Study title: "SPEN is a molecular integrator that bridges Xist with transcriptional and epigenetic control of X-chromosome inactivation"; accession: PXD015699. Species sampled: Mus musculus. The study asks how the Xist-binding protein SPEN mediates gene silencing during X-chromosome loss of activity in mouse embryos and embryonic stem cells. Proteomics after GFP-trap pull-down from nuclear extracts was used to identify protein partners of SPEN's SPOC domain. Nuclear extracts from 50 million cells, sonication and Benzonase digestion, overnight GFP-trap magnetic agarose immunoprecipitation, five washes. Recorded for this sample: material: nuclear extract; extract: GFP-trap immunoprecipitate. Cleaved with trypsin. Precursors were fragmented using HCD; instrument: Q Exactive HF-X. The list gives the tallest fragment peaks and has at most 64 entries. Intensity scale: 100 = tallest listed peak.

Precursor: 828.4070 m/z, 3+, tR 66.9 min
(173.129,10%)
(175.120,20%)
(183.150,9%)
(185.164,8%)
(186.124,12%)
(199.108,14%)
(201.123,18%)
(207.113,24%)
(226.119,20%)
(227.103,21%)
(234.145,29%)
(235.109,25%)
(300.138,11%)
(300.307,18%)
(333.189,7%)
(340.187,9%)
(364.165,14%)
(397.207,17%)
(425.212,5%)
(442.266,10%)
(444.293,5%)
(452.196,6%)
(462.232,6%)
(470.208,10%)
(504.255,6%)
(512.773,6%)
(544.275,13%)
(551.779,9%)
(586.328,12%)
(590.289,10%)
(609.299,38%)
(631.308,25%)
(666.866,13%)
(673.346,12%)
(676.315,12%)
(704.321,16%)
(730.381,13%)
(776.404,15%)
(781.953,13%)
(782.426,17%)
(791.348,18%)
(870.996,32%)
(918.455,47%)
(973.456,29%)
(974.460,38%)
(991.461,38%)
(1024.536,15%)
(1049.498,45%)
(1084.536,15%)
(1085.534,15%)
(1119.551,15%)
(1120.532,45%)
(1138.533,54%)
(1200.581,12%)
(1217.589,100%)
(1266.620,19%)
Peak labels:
* 234.15 = y2
* 397.21 = y3
* 199.11 = y3²⁺
* 544.28 = y4
* 631.31 = y5
* 730.38 = y6
* 918.46 = y8
* 1049.50 = y9
* 1120.53 = y10
* 1217.59 = y11
* 609.30 = y11²⁺
* 673.35 = y12²⁺
* 235.11 = b2
* 704.32 = b6
* 791.35 = b7
* 991.46 = b9
* 1138.53 = b10
* 1266.62 = b11
* 1200.58 = y11-NH3
* 364.17 = b3-H2O
* 973.46 = b9-H2O
* 207.11 = a2
* 173.13 = int. SL-CO
* 201.12 = int. SL
* 300.14 = int. PAM
* 425.21 = int. HSSL
Candidate: FSFANHSSLFKPAMSTVSFYSK
Assignment confidence: confident
Alternative assignments: n/a
Mods: none | Molecular formula: C116H167N27O32S | Precursor mass error: +0.0 ppm | Matched intensity: 63% | Backbone bonds with an ion: 14 of 21 | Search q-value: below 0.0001 | Protein: N-acetyltransferase ESCO2 (Esco2, Q8CIB9) | Residues: 78-99 | Protein's organism: Mus musculus | Stretches of unproven order: F1-S2, F3-H6, S8-L9, S15-T16, S21-K22